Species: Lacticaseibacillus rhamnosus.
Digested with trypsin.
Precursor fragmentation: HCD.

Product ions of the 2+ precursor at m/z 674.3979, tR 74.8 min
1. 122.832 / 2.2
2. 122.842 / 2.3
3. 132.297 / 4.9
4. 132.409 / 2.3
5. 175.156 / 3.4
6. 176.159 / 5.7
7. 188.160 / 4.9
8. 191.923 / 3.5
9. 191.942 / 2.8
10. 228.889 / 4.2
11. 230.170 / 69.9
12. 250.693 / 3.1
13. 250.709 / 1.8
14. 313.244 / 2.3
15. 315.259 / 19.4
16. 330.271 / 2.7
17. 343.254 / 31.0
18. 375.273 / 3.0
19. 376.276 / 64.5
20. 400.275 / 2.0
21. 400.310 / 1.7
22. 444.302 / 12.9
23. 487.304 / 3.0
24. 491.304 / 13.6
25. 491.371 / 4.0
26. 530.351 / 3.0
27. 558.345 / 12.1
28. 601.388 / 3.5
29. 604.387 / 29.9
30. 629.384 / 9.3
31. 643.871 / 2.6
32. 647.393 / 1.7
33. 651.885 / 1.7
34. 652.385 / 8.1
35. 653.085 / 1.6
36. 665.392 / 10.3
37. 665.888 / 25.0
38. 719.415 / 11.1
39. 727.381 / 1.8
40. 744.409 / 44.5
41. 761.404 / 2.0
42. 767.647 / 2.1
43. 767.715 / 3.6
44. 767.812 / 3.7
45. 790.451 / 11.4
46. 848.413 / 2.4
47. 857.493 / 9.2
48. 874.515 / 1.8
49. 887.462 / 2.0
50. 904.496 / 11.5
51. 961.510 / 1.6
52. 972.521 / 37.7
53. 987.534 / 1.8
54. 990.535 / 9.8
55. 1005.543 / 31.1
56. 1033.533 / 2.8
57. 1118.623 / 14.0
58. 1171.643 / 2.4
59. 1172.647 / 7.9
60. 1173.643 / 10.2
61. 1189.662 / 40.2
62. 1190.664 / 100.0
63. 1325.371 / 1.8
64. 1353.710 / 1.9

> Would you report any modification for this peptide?
Yes. On the peptide: a TMT 6/10/11-plex tag on the N-terminus and a TMT 6/10/11-plex tag on K8.

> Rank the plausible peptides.
(tmt)-LTNADIDK(tmt)
Estimated probability: 0.99
Could also be: none

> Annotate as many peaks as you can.
230.170 tag ion, 376.276 y1, 744.409 b5, 972.521 b7, 1005.543 y7, 343.254 b1, 604.387 y3, 665.888 precursor-NH3^2, 315.259 a1, 491.304 y2, 444.302 b2, 558.345 b3, 904.496 y6, 790.451 y5, 719.415 y4, 665.392 precursor-H2O^2, 629.384 b4, 857.493 b6, 601.388 a4, 530.351 a3, 887.462 y6-NH3, 727.381 b5-NH3, 987.534 y7-H2O

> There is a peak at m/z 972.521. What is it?
The peak at m/z 972.521 is assigned to b7, which represents the first 7 residues (LTNADID), charge 1+.

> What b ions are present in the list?
b1, b2, b3, b4, b5, b6 and b7.